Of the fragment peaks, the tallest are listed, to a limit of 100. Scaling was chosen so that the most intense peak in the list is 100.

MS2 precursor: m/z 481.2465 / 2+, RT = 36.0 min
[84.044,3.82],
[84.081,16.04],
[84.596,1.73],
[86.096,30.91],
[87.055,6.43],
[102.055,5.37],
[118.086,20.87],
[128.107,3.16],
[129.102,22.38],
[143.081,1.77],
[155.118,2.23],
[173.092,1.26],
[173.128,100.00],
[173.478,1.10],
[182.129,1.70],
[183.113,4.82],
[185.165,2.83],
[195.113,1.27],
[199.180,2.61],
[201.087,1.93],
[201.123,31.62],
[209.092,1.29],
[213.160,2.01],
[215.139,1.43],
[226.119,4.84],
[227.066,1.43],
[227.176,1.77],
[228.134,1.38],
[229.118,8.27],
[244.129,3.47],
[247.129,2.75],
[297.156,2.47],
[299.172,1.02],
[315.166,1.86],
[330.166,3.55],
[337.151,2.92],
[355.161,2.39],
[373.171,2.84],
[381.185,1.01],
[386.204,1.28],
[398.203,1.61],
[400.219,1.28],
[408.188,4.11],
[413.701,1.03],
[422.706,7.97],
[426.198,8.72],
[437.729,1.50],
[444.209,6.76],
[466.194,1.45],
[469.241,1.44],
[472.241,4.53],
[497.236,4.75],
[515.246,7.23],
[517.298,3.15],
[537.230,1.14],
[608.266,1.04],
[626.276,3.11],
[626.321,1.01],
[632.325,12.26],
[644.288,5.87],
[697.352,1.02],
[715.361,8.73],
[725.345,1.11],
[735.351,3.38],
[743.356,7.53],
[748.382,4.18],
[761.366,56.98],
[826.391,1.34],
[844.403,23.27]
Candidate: SLEDKAAEV
P(correct): 99%
Lower-ranked matches: none in contention
Theoretical neutral mass: 960.4764 Da; Mass error: +2.1 ppm; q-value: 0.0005; Measured neutral mass: 960.478 Da
Ions assigned: imm(E-H2O) (84.044); imm(K-NH3) (84.081); imm(L/I) (86.096); imm(E) (102.055); y1+ (118.086); internal AA (143.081); internal AE-CO (173.092); a2+ (173.128); b2-H2O+ (183.113); internal AE (201.087); b2+ (201.123); y2-H2O+ (229.118); internal DK (244.129); y2+ (247.129); internal DKA (315.166); b3+ (330.166); internal EDK-H2O (355.161); internal EDK (373.171); y7++ (381.185); internal DKAA (386.204); internal KAAE (400.219); b8-H2O++ (413.701); b8++ (422.706); y8++ (437.729); internal EDKA (444.209); prec-H2O++ (472.241); y5+ (517.298); y6+ (632.325); b7-H2O+ (697.352); b7+ (715.361); y7-H2O+ (743.356); y7+ (761.366); b8-H2O+ (826.391); b8+ (844.403)

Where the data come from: Organism: Homo sapiens. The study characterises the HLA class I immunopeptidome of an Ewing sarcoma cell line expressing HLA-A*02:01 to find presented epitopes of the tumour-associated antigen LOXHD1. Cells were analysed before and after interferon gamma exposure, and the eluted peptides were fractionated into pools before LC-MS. Sample conditions: run type: fraction series; strain: SK-N-MC expressing HLA-A*02:01; material: cells; health: Ewing sarcoma; treatment: interferon gamma; dose: 100 IU/mL; time: 24 h; extract: HLA class I peptides (bb7.2 immunoprecipitation); fraction: 1. No digest: the peptides were measured without adding a protease. Measured on Orbitrap Fusion (HCD).